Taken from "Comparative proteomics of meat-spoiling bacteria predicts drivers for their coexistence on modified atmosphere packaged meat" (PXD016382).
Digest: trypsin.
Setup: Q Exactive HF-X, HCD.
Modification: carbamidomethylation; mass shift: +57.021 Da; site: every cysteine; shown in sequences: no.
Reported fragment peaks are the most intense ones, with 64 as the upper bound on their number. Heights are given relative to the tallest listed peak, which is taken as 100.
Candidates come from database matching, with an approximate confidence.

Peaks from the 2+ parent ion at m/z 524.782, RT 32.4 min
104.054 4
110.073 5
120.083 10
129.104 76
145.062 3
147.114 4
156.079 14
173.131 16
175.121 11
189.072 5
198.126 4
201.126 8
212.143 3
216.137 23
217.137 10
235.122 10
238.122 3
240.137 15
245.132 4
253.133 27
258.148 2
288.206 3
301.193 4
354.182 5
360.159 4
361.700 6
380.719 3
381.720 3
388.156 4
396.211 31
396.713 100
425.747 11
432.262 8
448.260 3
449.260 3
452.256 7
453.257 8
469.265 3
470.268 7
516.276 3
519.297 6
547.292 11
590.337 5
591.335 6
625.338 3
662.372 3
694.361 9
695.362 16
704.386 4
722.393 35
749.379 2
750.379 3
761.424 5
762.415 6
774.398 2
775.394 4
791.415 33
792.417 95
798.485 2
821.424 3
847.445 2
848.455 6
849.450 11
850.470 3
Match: GSIPFDKER (secure)
Modified residues: none; Elemental formula: C46H73N13O15; Calculated mass: 1047.5349 Da; Intensity explained: 18%; Bond coverage: 6 of 8; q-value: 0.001; Source protein: 3-oxoacyl-[acyl-carrier-protein] synthase 2 (fabF, A0A2R7ZZI3); Protein positions: 216-224; Stretches of unproven order: G1-S2, K7-E8
Fragment assignments:
104.054 4 unassigned
110.073 5 unassigned
120.083 10 imm F
129.104 76 unassigned
145.062 3 b(2)+
147.114 4 unassigned
156.079 14 unassigned
173.131 16 unassigned
175.121 11 y(1)+
189.072 5 unassigned
198.126 4 unassigned
201.126 8 unassigned
212.143 3 unassigned
216.137 23 unassigned
217.137 10 unassigned
235.122 10 unassigned
238.122 3 unassigned
240.137 15 b(3)-H2O+
245.132 4 unassigned
253.133 27 unassigned
258.148 2 b(3)+
288.206 3 unassigned
301.193 4 unassigned
354.182 5 unassigned
360.159 4 unassigned
361.700 6 unassigned
380.719 3 unassigned
381.720 3 unassigned
388.156 4 unassigned
396.211 31 y(6)++
396.713 100 unassigned
425.747 11 unassigned
432.262 8 y(3)+
448.260 3 unassigned
449.260 3 unassigned
452.256 7 unassigned
453.257 8 unassigned
469.265 3 unassigned
470.268 7 unassigned
516.276 3 unassigned
519.297 6 unassigned
547.292 11 y(4)+
590.337 5 unassigned
591.335 6 unassigned
625.338 3 unassigned
662.372 3 unassigned
694.361 9 y(5)+
695.362 16 unassigned
704.386 4 unassigned
722.393 35 unassigned
749.379 2 unassigned
750.379 3 unassigned
761.424 5 unassigned
762.415 6 unassigned
774.398 2 unassigned
775.394 4 unassigned
791.415 33 y(6)+
792.417 95 unassigned
798.485 2 unassigned
821.424 3 unassigned
847.445 2 unassigned
848.455 6 unassigned
849.450 11 unassigned
850.470 3 unassigned